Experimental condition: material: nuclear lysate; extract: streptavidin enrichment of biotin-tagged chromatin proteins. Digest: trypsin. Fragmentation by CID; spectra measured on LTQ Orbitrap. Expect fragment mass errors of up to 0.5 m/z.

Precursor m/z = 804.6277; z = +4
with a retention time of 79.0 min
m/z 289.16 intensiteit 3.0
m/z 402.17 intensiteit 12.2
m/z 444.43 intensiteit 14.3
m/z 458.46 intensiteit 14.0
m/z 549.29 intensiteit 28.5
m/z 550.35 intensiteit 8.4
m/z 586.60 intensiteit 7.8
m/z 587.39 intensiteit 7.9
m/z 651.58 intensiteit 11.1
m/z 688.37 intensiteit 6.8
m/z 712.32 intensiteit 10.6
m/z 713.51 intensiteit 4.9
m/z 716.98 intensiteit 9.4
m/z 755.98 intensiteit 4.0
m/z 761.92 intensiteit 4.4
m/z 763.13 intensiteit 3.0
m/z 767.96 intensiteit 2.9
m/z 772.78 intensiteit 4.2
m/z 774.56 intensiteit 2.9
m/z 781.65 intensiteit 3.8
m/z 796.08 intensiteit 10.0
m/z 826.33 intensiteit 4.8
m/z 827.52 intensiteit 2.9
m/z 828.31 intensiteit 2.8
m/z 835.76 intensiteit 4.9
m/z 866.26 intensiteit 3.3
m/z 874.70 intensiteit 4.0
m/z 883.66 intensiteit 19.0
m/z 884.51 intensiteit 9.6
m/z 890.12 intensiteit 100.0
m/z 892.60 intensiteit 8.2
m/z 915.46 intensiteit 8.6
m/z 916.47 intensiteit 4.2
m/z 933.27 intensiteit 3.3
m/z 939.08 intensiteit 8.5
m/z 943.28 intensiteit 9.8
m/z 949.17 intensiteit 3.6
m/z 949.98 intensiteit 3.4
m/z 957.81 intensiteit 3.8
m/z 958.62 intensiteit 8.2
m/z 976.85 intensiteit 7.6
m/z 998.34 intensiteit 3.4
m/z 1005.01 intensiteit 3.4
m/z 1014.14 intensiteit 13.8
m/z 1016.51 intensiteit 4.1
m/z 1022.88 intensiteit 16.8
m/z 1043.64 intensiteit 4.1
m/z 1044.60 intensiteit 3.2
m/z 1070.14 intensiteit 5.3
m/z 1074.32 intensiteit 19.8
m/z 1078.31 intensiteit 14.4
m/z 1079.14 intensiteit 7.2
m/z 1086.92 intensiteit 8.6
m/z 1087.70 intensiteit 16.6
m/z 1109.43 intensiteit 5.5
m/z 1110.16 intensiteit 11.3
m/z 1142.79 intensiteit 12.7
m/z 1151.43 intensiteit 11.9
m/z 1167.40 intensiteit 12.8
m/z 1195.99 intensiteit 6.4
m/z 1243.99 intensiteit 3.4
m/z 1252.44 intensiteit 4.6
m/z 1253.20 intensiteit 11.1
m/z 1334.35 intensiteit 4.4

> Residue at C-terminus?
R, that is, arginine.

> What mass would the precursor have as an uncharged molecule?
Evaluating 4 × (m/z − 1.00728) gives 3214.482 Da.

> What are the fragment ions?
289.16: y2+, 402.17: y3+, 458.46: b6++, 549.29: y4+, 550.35: y4+ M+1, 688.37: b4+, 712.32: y5+, 713.51: y5+ M+1, 716.98: b10++, 826.33: y6+, 827.52: y6+ M+1, 892.60: y15++ or y22+++, 915.46: b6+, 916.47: b6+ M+1, 943.28: b14++, 957.81: y16++, 958.62: y24+++, 998.34: y8+, 1016.51: b15++, 1022.88: y17++, 1043.64: b7+, 1044.60: b7+ M+1, 1074.32: b16++, 1086.92: y18++, 1109.43: b17++, 1151.43: y19++, 1167.40: b18++ or y10-NH3+, 1252.44: b20++

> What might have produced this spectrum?
(tmt)-ITPFNLQEEMEEGHFDADGNYFLNR - near certain